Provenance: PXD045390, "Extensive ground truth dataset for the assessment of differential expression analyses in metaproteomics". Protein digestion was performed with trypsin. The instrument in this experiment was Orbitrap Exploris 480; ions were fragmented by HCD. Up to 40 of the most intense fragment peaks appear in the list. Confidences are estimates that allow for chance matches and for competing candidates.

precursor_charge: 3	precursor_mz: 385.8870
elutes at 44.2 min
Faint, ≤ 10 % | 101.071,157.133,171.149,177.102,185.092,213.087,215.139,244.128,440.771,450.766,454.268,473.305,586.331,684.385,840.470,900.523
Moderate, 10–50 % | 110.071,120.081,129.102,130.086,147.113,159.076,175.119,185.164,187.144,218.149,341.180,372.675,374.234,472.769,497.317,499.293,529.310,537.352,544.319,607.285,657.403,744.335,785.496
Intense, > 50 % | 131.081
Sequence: SAPDKLGLQAR
Estimated confidence: near certain, 99%
Modifications: none; Precursor mass error: -1.4 ppm; Bonds covered: 6 of 10
Interpreted peaks: a2 131.081, y5 544.319, y6 657.403, b2 159.076, y9++ 499.293, y1 175.119, int PDK 341.180, y7 785.496, y8 900.523, y8++ 450.766, immonium Q 101.071, int PDKL 454.268
Looks chimeric with: VLRPAM[+15.9949]VGVAK [z=3] - y1 147.113, y2 218.149, y5 473.305, b5 537.352, b6 684.385, b8 840.470